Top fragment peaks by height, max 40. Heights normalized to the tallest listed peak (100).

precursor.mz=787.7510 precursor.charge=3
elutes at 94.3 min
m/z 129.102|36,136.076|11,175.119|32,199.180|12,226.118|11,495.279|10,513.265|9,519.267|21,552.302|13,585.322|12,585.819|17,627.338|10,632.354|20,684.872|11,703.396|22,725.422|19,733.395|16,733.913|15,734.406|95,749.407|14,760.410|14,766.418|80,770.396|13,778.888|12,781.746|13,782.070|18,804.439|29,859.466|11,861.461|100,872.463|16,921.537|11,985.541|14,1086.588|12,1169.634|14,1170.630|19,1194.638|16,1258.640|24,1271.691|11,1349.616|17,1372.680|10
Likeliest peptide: DAGIRVIM[+15.9949]ITGDNKGTAIAIC[+57.0215]R
Estimated confidence: 99%
Modified residues: oxidation on M8 and carbamidomethylation on C21
Theoretical neutral mass: 2360.2304 Da
Precursor mass error: +0.3 ppm
Matched intensity: 58%
Bond coverage: 13 of 21
Species: Mus musculus
Residues the ladder does not order: A2-I7, G11-D12, A19-C21
Marked peaks:
mz,ion
175.119,y1
519.267,y4
632.354,y5
703.396,y6
804.439,y7
861.461,y8
495.279,y9++
552.302,y10++
749.407,y21+++
725.422,b7
872.463,b8
985.541,b9
1086.588,b10
1258.640,b12
1372.680,b13
1194.638,b12-CH4SO
770.396,b15-H2O++
766.418,prec-CH4SO+++
781.746,prec-H2O+++
782.070,prec-NH3+++

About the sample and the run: The specimen is from Mus musculus. Digestion of the proteins employed trypsin.